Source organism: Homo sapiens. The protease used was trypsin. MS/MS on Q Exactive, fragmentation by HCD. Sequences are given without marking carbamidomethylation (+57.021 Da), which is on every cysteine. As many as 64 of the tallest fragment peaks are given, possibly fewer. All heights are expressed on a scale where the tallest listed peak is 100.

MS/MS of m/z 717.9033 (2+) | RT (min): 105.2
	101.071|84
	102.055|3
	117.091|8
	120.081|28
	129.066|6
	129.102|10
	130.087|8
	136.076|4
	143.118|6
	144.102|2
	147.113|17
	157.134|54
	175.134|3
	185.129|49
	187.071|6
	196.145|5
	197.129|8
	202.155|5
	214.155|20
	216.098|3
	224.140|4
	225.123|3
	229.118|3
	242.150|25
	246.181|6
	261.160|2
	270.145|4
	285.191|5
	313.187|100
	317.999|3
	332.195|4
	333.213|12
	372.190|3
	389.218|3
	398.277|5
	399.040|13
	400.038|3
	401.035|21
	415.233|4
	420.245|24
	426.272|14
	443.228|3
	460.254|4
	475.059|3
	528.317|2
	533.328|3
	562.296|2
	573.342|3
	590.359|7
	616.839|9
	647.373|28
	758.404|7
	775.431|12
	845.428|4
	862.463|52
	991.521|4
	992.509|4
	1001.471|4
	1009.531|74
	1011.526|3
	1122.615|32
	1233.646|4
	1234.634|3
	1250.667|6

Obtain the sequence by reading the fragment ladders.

The uncharged mass of the precursor at m/z 717.9033 (2+) is 1433.792 Da.

Series: y; read from: C-terminus; start: water plus a proton (19.018):
y1 147.113: +128.095 = K
y2 246.181: +99.068 = V
y3 333.213: +87.032 = S
y4 420.245: +87.032 = S
y5 533.328: +113.083 = L/I
y? 647.373: +114.045 = possibly N, or G + G
y? 775.431: +128.058 = Q
y? 862.463: +87.032 = S
y? 1009.531: +147.068 = F
y? 1122.615: +113.084 = L/I
y? 1250.667: +128.052 = Q
Remainder from the last y ion to MH+: 184.13 = perhaps A + L/I (order unknown)

b ions, from the N-terminus, starting at a proton (1.007):
b2 185.129: +184.122 = perhaps A + L/I (order unknown)
b3 313.187: +128.058 = Q
b4 426.272: +113.085 = L/I
b5 573.342: +147.070 = F

So far the sequence reads [gap 184.122]QLFSQ[gap 114.045]LSSVK, with masses in place of the unread parts. Any L could be I.

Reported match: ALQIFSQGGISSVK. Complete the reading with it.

- AL: calculated 184.121, observed 184.122
- GG: calculated 114.043, observed 114.045
The whole peptide comes to 1433.788 Da, against 1433.792 measured.

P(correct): 99%
Fragment assignments:
imm. Q: 101.071
imm. F: 120.081
y1-H2O: 129.102
y1-NH3: 130.087
y1: 147.113
a2: 157.134
b2: 185.129
LQ-CO internal: 214.155
SQ internal: 216.098
LQ internal: 242.150
y2: 246.181
IF internal: 261.160
a3: 285.191
b3: 313.187
y3: 333.213
QIF internal: 389.218
a4: 398.277
y4: 420.245
b4: 426.272
y5: 533.328
b5: 573.342
y12-H2O^2+: 616.839
y7: 647.373
y8-NH3: 758.404
y8: 775.431
y9: 862.463
y10-H2O: 991.521
y10-NH3: 992.509
y10: 1009.531
y11: 1122.615
y12-NH3: 1233.646
y12: 1250.667